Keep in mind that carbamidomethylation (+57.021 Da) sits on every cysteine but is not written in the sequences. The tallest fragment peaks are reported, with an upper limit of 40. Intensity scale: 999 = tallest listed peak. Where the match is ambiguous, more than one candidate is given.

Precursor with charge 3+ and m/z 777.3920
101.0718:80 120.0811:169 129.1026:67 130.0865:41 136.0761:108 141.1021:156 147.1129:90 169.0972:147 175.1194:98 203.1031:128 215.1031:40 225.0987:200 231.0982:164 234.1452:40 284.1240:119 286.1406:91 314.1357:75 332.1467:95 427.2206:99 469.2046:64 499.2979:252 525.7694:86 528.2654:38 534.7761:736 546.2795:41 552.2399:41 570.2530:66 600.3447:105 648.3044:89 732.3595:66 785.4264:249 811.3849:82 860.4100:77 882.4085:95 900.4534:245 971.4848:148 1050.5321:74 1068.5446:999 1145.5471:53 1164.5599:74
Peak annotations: 175.1194 is y1 +R, 499.2979 is y4 +PVQ, 600.3447 is y5 +T, 785.4264 is y7 +GQ, 900.4534 is y8 +N(+0.98), 971.4848 is y9 +A, 1068.5446 is y10 +P, 534.7761 is y10++, 1050.5321 is y20++, 231.0982 is b2 +TE, 332.1467 is b3 +T, 546.2795 is b5 +IT, 525.7694 is y10-H2O++, 314.1357 is b3-H2O, 427.2206 is b4-H2O, 528.2654 is b5-H2O, 732.3595 is b7-H2O, 860.4100 is b8-H2O, 1145.5471 is b11-H2O, 203.1031 is a2, 141.1021 is internal PA-CO, 169.0972 is internal PA, 215.1031 is internal VD, 284.1240 is internal PAN(+0.98), 286.1406 is internal VDA, 469.2046 is internal PAN(+0.98)GQ, 570.2530 is internal PAN(+0.98)GQT, 101.0718 is immonium Q, 120.0811 is immonium F
Candidate: TETITGFQVDAVPAN(+0.98)GQTPVQR [90%]
Mods: deamidation on N15
Molecular formula: C100H160N28O36
Monoisotopic mass: 2329.1550 Da
Mass error: -0.4 ppm
Bonds covered: 10 of 21
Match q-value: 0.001
Source protein: Fibronectin (FN1, G7N8U7)
Species: Macaca mulatta
Precursor neutral mass: 2329.154 Da
Order not shown by the fragments: T1-E2, I4-T5, G6-V12, G16-Q17, P19-Q21

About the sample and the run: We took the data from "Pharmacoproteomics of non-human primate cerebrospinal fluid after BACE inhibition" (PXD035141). The sample is from Macaca mulatta. The sample: material: cerebrospinal fluid. The proteins had been digested by trypsin. Fragmentation by HCD; spectra measured on Q Exactive.